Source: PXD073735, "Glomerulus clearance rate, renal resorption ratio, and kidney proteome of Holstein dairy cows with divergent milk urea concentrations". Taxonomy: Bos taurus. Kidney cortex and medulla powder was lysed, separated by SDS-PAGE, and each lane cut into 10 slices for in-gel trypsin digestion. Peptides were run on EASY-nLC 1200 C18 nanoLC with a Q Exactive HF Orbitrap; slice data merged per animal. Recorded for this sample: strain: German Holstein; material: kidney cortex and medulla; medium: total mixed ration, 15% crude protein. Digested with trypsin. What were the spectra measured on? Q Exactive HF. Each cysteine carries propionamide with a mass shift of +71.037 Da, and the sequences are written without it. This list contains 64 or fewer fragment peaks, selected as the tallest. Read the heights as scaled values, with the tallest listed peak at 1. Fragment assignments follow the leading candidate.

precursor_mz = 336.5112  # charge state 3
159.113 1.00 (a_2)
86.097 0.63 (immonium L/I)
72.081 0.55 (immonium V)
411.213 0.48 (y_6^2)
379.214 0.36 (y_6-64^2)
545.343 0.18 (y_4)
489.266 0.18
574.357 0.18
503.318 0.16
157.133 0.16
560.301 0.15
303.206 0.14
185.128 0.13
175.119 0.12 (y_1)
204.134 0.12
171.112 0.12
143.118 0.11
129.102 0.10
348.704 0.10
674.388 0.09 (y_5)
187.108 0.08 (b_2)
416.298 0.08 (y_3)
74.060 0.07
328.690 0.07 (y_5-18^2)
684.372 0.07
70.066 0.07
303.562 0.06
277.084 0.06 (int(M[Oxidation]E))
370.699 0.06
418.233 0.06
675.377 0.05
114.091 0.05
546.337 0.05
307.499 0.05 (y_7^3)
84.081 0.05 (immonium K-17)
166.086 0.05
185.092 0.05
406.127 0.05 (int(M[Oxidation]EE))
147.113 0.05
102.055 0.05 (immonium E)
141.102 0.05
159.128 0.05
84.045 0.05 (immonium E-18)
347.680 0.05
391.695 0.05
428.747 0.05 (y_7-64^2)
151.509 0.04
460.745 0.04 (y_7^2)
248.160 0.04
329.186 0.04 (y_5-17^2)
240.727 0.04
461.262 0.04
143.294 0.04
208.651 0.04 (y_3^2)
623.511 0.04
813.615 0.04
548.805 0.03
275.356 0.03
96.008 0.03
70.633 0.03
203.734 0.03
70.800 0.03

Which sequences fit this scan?
SVM[Oxidation]EELKR [secure, 99%]